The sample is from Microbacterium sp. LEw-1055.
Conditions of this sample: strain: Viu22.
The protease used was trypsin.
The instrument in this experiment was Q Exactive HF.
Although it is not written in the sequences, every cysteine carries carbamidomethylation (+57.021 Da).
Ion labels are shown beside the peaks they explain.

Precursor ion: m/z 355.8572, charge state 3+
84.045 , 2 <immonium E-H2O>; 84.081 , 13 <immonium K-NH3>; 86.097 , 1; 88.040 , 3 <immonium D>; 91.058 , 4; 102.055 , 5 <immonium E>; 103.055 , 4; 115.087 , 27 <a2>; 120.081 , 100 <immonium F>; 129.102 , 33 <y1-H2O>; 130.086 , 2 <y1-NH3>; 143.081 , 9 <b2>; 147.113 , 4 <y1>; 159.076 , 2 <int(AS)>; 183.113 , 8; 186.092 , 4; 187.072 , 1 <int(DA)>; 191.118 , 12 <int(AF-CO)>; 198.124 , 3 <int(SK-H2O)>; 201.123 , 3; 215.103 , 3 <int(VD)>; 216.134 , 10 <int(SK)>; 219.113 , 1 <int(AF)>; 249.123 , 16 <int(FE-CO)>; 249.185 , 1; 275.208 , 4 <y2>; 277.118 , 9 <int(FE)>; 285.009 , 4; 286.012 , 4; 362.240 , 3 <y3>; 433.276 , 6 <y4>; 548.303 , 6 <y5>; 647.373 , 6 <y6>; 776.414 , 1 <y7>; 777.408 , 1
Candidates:
1. AAFEVDASKK, 99%
Elemental formula: C47H76N12O16
Precursor error: -0.4 ppm
Intensity explained: 89%
Bond coverage: 8 of 9
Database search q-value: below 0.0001